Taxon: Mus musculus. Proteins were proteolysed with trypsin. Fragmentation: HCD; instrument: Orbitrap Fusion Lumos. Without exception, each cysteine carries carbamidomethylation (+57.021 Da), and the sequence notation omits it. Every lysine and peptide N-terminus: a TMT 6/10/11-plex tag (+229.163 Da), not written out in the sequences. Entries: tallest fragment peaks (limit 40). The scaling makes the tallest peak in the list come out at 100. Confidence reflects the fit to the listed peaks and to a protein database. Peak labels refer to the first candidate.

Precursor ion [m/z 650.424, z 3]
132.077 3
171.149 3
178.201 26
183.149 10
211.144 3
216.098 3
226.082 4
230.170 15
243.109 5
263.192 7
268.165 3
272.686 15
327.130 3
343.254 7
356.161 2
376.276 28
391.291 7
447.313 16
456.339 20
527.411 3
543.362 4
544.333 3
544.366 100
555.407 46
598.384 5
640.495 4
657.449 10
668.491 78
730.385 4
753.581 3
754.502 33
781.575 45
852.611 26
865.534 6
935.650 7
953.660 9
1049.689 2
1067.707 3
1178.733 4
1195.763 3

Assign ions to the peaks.
376.28: y1 +K | 447.31: y2 +A | 544.37: y3 +P | 272.69: y3++ | 657.45: y4 +L | 754.50: y5 +P | 343.25: b1 +L | 456.34: b2 +L | 555.41: b3 +V | 668.49: b4 +I | 781.58: b5 +L | 852.61: b6 +A | 953.66: b7 +T | 1067.71: b8 +N | 1195.76: b9 +Q | 865.53: y6-NH3 | 935.65: b7-H2O | 1049.69: b8-H2O | 1178.73: b9-NH3 | 527.41: a3 | 640.50: a4 | 753.58: a5 | 183.15: int. PL-CO | 211.14: int. PL | 216.10: int. TN | 243.11: int. NQ | 230.17: intact tag

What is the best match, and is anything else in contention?
LLVILATNQPLPAK
Match confidence: 99%

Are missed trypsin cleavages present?
No missed cleavages.

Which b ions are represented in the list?
b1, b2, b3, b4, b5, b6, b7, b8 and b9.